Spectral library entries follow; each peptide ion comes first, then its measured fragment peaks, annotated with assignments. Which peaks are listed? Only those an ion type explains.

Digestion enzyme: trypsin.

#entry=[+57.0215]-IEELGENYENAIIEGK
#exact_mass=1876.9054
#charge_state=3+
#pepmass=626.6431
# MZ | height | annotation
130.086 | 0.11 | y1-NH3
136.076 | 1.00 | immonium Y
143.118 | 0.43 | a1
147.112 | 0.14 | y1
159.077 | 0.03 | internal GE-CO
171.113 | 0.04 | b1
186.088 | 0.03 | internal NA
186.124 | 0.07 | y2-H2O
187.071 | 0.08 | internal GE
204.134 | 0.20 | y2
215.139 | 0.03 | internal EL-CO
243.134 | 0.03 | internal EL
272.160 | 0.13 | a2
282.144 | 0.03 | b2-H2O
299.172 | 0.11 | internal NAI
300.154 | 0.23 | b2
301.114 | 0.04 | internal GEN
315.131 | 0.06 | internal ENA
315.166 | 0.19 | y3-H2O
333.176 | 0.17 | y3
429.198 | 0.45 | b3
446.262 | 0.22 | y4
542.281 | 0.21 | b4
559.346 | 0.10 | y5
599.306 | 0.09 | b5
630.383 | 0.11 | y6
728.349 | 0.10 | b6
744.421 | 0.20 | y7
842.391 | 0.04 | b7
855.454 | 0.03 | y8-H2O
873.461 | 0.10 | y8
END
Estimated probability: 0.90